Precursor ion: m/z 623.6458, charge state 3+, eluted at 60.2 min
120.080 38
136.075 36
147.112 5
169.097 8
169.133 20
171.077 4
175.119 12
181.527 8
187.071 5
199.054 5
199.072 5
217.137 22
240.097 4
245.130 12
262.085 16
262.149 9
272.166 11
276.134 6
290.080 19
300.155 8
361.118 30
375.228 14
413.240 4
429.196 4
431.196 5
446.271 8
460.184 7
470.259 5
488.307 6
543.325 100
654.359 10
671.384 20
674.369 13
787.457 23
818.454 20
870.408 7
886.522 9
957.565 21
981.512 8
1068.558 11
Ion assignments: imm F at 120.080; imm Y at 136.075; PA internal at 169.097; y1 at 175.119; DA internal at 187.071; a2 at 217.137; b2 at 245.130; y2 at 262.149; y5 2+ at 272.166; FQ internal at 276.134; IDA internal at 300.155; y3 at 375.228; IDAE internal at 429.196; MIDA internal at 431.196; y4 at 446.271; y5 at 543.325; y6-NH3 at 654.359; y6 at 671.384; y7 at 818.454; b8-H2O at 870.408; y8 at 981.512; y9 at 1068.558
Putative IDs:
1) LMIDAEQSYFQPAISR | very high
PTMs: none
Chemical formula: C83H129N21O26S
Mass error: +0.9 ppm
Intensity explained: 65%
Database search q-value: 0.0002
Source protein: Proline dehydrogenase 1, mitochondrial (Prodh, Q9WU79)
Residues: 376-391
Probable co-eluting peptide: C[Carbamidomethyl]EAVIADILDK [z=2] - y1 at 147.112; b2 at 290.080; b3 at 361.118; b4 at 460.184; y4 at 488.307; y6 at 674.369; y7 at 787.457; y8 at 886.522; y9 at 957.565

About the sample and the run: The material is from Mus musculus. Conditions of this sample: material: liver extracellular matrix scaffold; genotype: wild type (Mfap2+/+ littermate); treatment: carbon tetrachloride (CCl4) injection; time: 8 weeks of CCl4; extract: decellularized insoluble matrix, in-solution digest. Peptides were generated by digestion with trypsin. Fragment spectra were generated by HCD and measured on LTQ Orbitrap Elite.